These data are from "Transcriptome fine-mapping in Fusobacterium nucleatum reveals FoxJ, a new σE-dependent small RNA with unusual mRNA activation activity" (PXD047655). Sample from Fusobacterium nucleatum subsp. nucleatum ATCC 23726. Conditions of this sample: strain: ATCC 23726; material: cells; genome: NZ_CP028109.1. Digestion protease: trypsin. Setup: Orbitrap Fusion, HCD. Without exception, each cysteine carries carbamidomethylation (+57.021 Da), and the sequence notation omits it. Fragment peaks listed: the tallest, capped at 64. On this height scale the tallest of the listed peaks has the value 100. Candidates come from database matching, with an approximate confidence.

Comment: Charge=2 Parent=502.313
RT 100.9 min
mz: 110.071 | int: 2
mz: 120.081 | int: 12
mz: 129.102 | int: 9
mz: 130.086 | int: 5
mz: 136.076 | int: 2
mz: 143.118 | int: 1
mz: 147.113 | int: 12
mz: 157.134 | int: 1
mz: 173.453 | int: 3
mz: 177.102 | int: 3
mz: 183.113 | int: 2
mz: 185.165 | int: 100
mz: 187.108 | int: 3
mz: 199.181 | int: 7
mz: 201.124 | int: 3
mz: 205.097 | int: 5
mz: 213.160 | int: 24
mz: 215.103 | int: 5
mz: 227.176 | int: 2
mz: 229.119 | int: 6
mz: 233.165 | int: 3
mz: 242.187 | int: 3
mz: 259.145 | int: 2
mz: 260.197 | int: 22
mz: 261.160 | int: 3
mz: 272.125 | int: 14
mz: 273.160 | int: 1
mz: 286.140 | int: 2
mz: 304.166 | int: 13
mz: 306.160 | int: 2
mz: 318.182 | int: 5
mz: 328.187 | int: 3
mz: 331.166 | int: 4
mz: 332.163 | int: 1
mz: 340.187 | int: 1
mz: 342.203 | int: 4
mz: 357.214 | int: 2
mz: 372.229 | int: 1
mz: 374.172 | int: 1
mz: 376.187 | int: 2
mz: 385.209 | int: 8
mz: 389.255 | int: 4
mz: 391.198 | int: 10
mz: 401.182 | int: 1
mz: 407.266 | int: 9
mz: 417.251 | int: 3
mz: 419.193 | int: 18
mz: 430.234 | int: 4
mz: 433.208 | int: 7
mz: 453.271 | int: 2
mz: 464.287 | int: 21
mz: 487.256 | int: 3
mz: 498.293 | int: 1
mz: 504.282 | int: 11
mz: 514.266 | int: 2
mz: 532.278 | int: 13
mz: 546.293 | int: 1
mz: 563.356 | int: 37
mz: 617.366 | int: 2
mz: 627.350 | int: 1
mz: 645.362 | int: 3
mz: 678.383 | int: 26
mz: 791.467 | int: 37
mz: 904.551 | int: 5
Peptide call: VIIDVGFLK
Confidence: 0.99
Elemental formula: C49H82N10O12
Calculated mass: 1002.6114 Da
Intensity explained: 82%
Cleavages seen: 8 of 8
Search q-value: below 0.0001
Protein match: 3-dehydroquinate synthase (aroB, D5REB2)
Protein's organism: Fusobacterium nucleatum
Observed mass: 1002.611 Da
Residues whose order the peaks leave open: none
Fragment assignments:
- 147.11: y1+
- 260.20: y2+
- 407.27: y3+
- 464.29: y4+
- 563.36: y5+
- 678.38: y6+
- 791.47: y7+
- 904.55: y8+
- 213.16: b2+
- 129.10: y1-H2O+
- 130.09: y1-NH3+
- 242.19: y2-H2O+
- 389.26: y3-H2O+
- 185.17: a2+
- 177.10: internal GF-CO
- 187.11: internal DV-CO
- 199.18: internal II-CO
- 201.12: internal ID-CO
- 205.10: internal GF
- 215.10: internal DV
- 227.18: internal II
- 229.12: internal ID
- 233.17: internal FL-CO
- 261.16: internal FL
- 272.13: internal DVG
- 304.17: internal VGF
- 318.18: internal GFL
- 328.19: internal IDV
- 342.20: internal IID
- 385.21: internal IDVG
- 417.25: internal VGFL
- 419.19: internal DVGF
- 120.08: immonium F